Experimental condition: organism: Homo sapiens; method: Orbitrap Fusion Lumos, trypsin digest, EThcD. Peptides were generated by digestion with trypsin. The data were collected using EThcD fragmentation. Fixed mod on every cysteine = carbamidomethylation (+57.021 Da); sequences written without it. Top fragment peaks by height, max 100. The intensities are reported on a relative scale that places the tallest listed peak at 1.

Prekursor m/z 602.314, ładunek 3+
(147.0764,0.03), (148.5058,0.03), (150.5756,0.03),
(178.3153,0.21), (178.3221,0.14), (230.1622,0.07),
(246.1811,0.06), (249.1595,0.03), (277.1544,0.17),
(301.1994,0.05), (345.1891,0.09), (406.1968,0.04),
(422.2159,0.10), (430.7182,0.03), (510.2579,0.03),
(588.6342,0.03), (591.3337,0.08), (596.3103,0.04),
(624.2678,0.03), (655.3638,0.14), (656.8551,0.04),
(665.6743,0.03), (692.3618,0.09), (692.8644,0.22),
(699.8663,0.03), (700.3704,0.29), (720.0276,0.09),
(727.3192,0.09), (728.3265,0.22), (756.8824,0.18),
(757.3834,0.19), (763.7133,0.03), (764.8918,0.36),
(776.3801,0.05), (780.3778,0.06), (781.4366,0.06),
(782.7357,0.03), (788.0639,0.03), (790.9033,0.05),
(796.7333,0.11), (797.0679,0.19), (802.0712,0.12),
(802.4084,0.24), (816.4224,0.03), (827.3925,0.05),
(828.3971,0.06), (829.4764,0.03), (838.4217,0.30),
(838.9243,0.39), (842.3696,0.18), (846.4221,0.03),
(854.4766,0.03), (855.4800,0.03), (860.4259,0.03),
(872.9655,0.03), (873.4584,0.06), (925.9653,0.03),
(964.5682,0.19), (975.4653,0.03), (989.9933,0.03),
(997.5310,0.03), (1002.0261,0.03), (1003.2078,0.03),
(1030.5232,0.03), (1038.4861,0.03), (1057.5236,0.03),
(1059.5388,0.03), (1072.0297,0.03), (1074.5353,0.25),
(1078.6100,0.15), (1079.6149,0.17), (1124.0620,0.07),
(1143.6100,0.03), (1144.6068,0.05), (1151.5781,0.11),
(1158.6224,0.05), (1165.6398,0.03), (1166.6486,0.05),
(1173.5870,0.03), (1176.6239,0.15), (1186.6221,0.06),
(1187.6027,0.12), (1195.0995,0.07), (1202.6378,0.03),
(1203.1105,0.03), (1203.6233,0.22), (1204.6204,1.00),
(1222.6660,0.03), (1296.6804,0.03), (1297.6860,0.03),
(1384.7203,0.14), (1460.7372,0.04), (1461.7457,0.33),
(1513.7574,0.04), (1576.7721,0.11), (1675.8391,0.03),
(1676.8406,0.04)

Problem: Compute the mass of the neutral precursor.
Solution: Neutral mass: 1803.920 Da; formula: (m/z − 1.00728) × 3.

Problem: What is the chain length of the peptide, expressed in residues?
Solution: 16 amino acid residues.

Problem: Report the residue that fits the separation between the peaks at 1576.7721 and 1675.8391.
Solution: Subtraction gives 99.0670, which matches the residue mass of valine (V) (99.0684).

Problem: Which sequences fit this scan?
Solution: LYESMSNVPIRPGDVK, secure, 99%

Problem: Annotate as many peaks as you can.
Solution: 246.1811: y_2, 591.3337: y_11(2+), 656.8551: y_12(2+), 700.3704: y_13(2+), 764.8918: y_14(2+), 846.4221: y_15(2+), 230.1622: z_2, 345.1891: z_3, 655.3638: z_6, 964.5682: z_9, 1078.6100: z_10, 1165.6398: z_11, 1296.6804: z_12, 692.3618: z_13(2+), 756.8824: z_14(2+), 277.1544: b_2, 406.1968: b_3, 624.2678: b_5, 780.3778: b_14(2+), 510.2579: c_4, 728.3265: c_6, 842.3696: c_7, 1038.4861: c_9, 1151.5781: c_10, 1461.7457: c_13, 1576.7721: c_14, 1675.8391: c_15, 838.4217: c_15(2+), 1079.6149: z_10+1, 1166.6486: z_11+1, 1297.6860: z_12+1, 1384.7203: z_13+1, 1513.7574: z_14+1, 422.2159: c_3-1, 727.3192: c_6-1, 1460.7372: c_13-1, 249.1595: a_2, 596.3103: parent-18(3+), 757.3834: z_14(2+) isotope, 838.9243: c_15(2+) isotope, 1676.8406: c_15 isotope

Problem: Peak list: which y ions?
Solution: y2, y11, y12, y13, y14 and y15.

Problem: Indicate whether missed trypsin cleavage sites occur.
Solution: Missed cleavages: none.

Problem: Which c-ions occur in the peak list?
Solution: c4, c6, c7, c9, c10, c13, c14 and c15.